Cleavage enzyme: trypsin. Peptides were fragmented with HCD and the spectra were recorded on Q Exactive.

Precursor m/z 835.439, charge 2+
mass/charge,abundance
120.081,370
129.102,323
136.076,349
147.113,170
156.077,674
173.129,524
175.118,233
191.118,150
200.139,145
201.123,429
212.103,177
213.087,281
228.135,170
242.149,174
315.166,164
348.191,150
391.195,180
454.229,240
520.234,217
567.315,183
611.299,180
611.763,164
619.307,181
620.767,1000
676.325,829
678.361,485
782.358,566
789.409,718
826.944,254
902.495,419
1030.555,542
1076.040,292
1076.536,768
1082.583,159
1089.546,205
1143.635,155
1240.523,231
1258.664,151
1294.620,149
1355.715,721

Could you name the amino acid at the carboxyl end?
Arginine (R).

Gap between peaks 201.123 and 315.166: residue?
The residue matching the gap of 114.043 is asparagine (N), residue mass 114.043.

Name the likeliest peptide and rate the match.
SLNPDIQIIGVESER
Estimated probability: 99%
Not ruled out: none

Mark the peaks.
{"a2": 173.129, "y1": 175.118, "int(LN-CO)": 200.139, "b2": 201.123, "int(NP)": 212.103, "int(PD)": 213.087, "int(LN)": 228.135, "int(IQ)": 242.149, "b3": 315.166, "y3": 391.195, "int(PDIQ)": 454.229, "y4": 520.234, "int(PDIQI)": 567.315, "y5": 619.307, "y6": 676.325, "y12++": 678.361, "y7": 789.409, "y8": 902.495, "y9": 1030.555, "y10": 1143.635, "y11": 1258.664, "y12": 1355.715}

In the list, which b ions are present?
b2 and b3.

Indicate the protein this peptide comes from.
L-serine deaminase (NEMVEDRAFT_v1g84834, A7RKN0), residues 196 to 210.

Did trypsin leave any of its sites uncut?
No missed cleavages.

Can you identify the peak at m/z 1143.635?
Identity of m/z 1143.635: y10 - the last 10 residues (IQIIGVESER), charge 1+.